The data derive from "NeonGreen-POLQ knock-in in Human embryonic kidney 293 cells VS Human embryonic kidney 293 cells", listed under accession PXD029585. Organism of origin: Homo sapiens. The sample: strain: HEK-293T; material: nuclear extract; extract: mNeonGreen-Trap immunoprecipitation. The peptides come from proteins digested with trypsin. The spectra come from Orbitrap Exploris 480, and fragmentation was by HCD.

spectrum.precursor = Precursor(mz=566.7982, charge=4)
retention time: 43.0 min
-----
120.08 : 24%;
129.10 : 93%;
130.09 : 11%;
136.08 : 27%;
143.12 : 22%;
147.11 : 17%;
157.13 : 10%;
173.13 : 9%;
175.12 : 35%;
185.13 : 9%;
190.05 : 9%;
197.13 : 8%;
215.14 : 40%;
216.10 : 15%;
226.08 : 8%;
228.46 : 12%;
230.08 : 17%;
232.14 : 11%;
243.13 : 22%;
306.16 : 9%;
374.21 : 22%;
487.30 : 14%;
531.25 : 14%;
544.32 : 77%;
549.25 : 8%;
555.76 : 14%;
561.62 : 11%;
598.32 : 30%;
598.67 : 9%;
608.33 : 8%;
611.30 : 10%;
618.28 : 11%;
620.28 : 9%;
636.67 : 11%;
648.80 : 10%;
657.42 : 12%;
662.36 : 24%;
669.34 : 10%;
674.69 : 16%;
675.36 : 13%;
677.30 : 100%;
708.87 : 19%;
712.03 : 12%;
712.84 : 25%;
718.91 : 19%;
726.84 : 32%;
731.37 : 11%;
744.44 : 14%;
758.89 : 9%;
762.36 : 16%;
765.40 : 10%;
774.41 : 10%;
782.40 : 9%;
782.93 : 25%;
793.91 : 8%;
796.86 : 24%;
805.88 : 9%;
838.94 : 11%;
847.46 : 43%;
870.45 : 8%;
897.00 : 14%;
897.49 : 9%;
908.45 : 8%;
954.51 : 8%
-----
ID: LENDVEQLKQTLQEQHRR
Certainty: secure, 99%
PTMs: none
Chemical formula: C94H158N32O33
Error: -1.4 ppm
Cleavages seen: 9 of 17
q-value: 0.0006
Fragment annotation:
  175.12 y1
  598.32 y9++
  662.36 y10++
  718.91 y11++
  782.93 y12++
  847.46 y13++
  897.00 y14++
  954.51 y15++
  636.67 y15+++
  674.69 y16+++
  243.13 b2
  838.94 y13-NH3++
  215.14 a2
Apparently also in the isolation window: GEREVVTHSDEGGVASLGLAQR, charge 4, m/z 567.54; its peaks: y3 374.21, y4 487.30, y5 544.32, y7 744.44, b8 908.45